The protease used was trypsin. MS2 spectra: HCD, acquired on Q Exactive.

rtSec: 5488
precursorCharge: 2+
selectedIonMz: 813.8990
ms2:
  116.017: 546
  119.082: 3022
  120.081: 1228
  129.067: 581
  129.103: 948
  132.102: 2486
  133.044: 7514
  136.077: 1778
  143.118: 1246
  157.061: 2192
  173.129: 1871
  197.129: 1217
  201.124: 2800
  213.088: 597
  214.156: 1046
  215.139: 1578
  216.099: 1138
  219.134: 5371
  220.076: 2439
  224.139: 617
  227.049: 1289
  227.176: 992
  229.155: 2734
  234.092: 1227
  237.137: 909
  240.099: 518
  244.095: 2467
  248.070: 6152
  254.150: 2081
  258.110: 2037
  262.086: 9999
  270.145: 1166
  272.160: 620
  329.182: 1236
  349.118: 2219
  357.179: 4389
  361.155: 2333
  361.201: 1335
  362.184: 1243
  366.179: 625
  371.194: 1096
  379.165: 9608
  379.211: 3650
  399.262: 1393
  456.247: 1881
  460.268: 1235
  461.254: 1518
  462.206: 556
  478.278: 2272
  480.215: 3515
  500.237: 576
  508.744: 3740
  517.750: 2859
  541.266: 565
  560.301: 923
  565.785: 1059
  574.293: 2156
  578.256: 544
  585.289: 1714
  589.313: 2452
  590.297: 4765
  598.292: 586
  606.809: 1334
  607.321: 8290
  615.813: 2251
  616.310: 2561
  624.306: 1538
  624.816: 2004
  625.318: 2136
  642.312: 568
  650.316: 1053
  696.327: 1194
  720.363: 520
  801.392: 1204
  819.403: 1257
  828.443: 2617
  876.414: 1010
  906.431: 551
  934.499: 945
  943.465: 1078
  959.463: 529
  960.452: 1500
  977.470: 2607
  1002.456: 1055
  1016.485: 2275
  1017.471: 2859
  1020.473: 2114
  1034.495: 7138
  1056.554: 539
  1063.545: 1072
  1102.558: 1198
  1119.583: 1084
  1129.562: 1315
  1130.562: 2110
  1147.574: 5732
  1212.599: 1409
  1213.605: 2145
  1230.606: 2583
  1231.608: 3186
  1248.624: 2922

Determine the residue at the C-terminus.
Leucine or isoleucine, symbol L/I.

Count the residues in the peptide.
Its length is 15 residues.

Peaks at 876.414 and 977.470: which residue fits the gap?
Subtraction gives 101.056, which matches the residue mass of threonine (T) (101.048).

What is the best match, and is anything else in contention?
QLHVEPDGTGLTC(cam)SL - 99%

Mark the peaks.
132.10 y1 | 133.04 imm. C(cam) | 197.13 LT-H2O internal | 201.12 y2-H2O | 213.09 PD internal | 214.16 a2 | 215.14 LT internal | 216.10 GTG internal | 219.13 y2 | 220.08 C(cam)S-CO internal | 224.14 b2-H2O | 234.09 TC(cam)-CO internal | 237.14 HV internal | 248.07 C(cam)S internal | 254.15 TGL-H2O internal | 262.09 TC(cam) internal | 272.16 TGL internal | 329.18 GTGL internal | 349.12 TC(cam)S internal | 361.16 y3-H2O | 361.20 b3-H2O | 362.18 b3-NH3 | 366.18 HVE internal | 379.17 y3 | 379.21 b3 | 460.27 b4-H2O | 461.25 b4-NH3 | 462.21 y4-H2O | 478.28 b4 | 480.22 y4 | 508.74 b10-H2O²⁺ | 517.75 b10²⁺ | 541.27 PDGTGL internal | 565.79 b11-NH3²⁺ | 574.29 b11²⁺ | 589.31 b5-H2O | 590.30 b5-NH3 | 607.32 b5 | 615.81 b12-H2O²⁺ | 616.31 b12-NH3²⁺ | 624.82 b12²⁺ | 625.32 b12²⁺ iso1 | 650.32 y6 | 696.33 b13-NH3²⁺ | 801.39 b7-H2O | 819.40 b7 | 876.41 b8 | 959.46 b9-H2O | 960.45 b9-NH3 | 977.47 b9 | 1002.46 y10-H2O | 1016.49 b10-H2O | 1017.47 b10-NH3 | 1020.47 y10 | 1034.50 b10 | 1119.58 a11 | 1129.56 b11-H2O | 1130.56 b11-NH3 | 1147.57 b11 | 1230.61 b12-H2O | 1231.61 b12-NH3 | 1248.62 b12

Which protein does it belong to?
Peroxiredoxin-5 (NEMVEDRAFT_v1g211830, A7SG98), residues 137 to 151.

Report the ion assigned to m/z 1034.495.
Identity of m/z 1034.495: b10 - the first 10 residues (QLHVEPDGTG), charge 1+.